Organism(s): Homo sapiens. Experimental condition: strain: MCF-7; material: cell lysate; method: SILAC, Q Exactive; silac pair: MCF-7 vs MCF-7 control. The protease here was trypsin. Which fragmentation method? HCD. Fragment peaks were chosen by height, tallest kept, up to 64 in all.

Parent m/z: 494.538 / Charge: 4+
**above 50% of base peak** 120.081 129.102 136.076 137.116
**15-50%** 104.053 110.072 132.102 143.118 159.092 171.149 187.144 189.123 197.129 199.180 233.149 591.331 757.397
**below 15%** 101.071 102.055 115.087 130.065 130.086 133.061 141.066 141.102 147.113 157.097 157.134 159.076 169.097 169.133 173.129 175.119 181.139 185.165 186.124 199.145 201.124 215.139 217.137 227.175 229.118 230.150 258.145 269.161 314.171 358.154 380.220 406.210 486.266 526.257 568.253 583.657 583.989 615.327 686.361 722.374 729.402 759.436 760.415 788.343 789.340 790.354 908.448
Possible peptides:
1. LLTKEQLKIWMGKMQK, 90%
PTMs: none; Chemical formula: C90H155N23O22S2; Bond coverage: 7 of 15; Taxon: Homo sapiens; Residues whose order the peaks leave open: T3-K4, E5-I9, G12-K13, M14-Q15
Fragment ions:
147.11,y1
406.21,y3
591.33,y5
722.37,y6
908.45,y7
760.42,y12++
583.66,y14+++
227.18,b2
129.10,y1-H2O
130.09,y1-NH3
258.15,y2-NH3
199.18,a2
101.07,imm Q
102.06,imm E
104.05,imm M
159.09,imm W
583.99,y14+++ isotope